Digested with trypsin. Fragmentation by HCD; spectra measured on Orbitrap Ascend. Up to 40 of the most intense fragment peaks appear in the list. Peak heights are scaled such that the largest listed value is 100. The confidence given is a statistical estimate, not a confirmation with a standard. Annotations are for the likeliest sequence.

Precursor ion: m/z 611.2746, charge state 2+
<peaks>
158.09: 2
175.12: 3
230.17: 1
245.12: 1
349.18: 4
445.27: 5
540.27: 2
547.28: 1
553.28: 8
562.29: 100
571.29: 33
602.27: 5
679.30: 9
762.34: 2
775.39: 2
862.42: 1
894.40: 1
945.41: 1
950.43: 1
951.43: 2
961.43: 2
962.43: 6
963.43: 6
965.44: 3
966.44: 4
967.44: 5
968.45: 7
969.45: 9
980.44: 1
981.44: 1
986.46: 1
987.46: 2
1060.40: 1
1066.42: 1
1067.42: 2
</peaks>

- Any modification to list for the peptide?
  Yes; a TMTpro tag on the N-terminus and phosphorylation on T2.

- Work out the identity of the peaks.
  158.09 y1-17
175.12 y1
245.12 y2-17
349.18 y3
445.27 b2-98
562.29 prec-98^2+
602.27 prec-18^2+
679.30 y7
762.34 y8-98
775.39 b6-98
862.42 b7-98

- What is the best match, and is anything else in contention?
  1. [TMTpro]-GT[Phospho]GGSESSR, very strong

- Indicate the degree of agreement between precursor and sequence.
  Error -1.0 ppm vs. calculated m/z 611.2752.

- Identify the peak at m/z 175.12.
  The annotation at m/z 175.12 is y1, which stands for the last residue (R), charge 1+.